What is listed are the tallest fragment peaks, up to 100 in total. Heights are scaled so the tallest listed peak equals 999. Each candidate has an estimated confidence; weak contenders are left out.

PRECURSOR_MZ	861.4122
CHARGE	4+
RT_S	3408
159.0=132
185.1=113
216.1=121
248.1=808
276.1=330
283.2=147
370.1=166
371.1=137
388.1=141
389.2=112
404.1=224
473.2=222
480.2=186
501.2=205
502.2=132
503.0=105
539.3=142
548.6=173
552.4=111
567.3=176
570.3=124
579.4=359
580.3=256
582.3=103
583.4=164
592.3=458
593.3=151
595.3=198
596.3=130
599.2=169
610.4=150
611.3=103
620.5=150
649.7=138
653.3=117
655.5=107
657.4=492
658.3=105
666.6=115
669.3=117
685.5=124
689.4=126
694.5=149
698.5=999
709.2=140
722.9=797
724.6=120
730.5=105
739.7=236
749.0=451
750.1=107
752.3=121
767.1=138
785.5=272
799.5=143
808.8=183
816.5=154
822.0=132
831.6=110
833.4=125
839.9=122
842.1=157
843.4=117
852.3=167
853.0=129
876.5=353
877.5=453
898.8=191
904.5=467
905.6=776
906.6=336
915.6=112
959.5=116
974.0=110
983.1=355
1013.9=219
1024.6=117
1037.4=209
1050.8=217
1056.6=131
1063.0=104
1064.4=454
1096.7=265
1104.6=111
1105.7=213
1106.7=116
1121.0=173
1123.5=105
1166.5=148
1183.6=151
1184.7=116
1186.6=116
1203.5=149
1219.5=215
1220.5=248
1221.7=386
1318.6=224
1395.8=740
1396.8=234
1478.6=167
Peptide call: [+57.0215]-AFQYVETHGEVC[+57.0215]PANWTPDSPTIKPSPAASK
Assignment confidence: doubtful, 35%
Identified fragments:
mz,ion
159.0,W immonium
248.1,a2
276.1,b2
404.1,b3
473.2,y5
539.3,a4
567.3,b4
592.3,y12^2
610.4,b10^2
657.4,y7
658.3,y7+i
698.5,y14^2
749.0,y15^2
785.5,y8
842.1,y16^2
974.0,b16^2 or y19-H2O^2
983.1,y19^2
1024.6,b17^2
1063.0,y20^2
1096.7,y11
1183.6,y12
1184.7,y12+i
1219.5,b10
1318.6,b11
1395.8,y14
1396.8,y14+i
1478.6,b12

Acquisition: Organism: Homo sapiens. Experimental condition: strain: HEK293 Flp-In T-REx; material: whole cell lysate; medium: SILAC DMEM high glucose with 10% dialyzed FBS; time: 72 h after siRNA transfection; silac mix: TRABD siRNA versus non-targeting siRNA. Protein digestion was performed with trypsin. Spectra were recorded on Orbitrap Ascend using HCD fragmentation. Fragments were measured at unit resolution, so match them within 0.5 m/z.